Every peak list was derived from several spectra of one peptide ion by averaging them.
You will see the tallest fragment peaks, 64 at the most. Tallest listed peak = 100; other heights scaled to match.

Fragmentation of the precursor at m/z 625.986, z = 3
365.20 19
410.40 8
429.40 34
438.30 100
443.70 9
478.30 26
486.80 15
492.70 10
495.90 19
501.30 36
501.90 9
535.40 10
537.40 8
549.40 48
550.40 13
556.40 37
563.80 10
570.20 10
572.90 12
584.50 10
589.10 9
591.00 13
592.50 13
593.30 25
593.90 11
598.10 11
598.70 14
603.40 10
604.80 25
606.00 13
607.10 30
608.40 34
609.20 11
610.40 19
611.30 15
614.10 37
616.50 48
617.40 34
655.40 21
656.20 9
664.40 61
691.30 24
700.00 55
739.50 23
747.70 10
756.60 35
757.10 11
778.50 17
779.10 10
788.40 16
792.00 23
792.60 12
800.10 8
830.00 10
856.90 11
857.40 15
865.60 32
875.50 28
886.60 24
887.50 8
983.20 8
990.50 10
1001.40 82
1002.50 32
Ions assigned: y3+ +AM(ox)K = 365.20 | y4+ +I = 478.30 | y5+ +A = 549.40 | y7+ +AA = 691.30 | y8+ +S = 778.50 | y9+ +P = 875.50 | y9++ = 438.30 | y10+ +D = 990.50 | y10++ = 495.90 | b6+ = 592.50 | b7+ +F = 739.50 | b8+ +F = 886.60 | b9+ +D = 1001.40 | b9++ = 501.30 | b11++ +PS = 593.30 | b13++ +AA = 664.40 | b14++ +A = 700.00 | b15++ +I = 756.60 | b16++ +A = 792.00 | b17++ +M(ox) = 865.60 | y5+ 13C = 550.40 | b8+ 13C = 887.50 | b9+ 13C = 1002.50
Match: GQAHVVFFDPSAAAIAM(ox)K 99%
PTMs: oxidation on M17 | Elemental formula: C85H130N22O24S | Monoisotopic mass: 1874.9349 Da | Share of listed intensity explained: 53% | Bonds covered: 11 of 17 | Protein match: Probable U2 small nuclear ribonucleoprotein B'' (msl1, Q7LL14) | Position in protein: 47-64 | Protein's organism: Schizosaccharomyces pombe | Residues whose order the peaks leave open: G1-V6

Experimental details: The sample was prepared from Schizosaccharomyces pombe. The fragmentation method was CID. Fragment masses are of low resolution, good to about 0.5 m/z.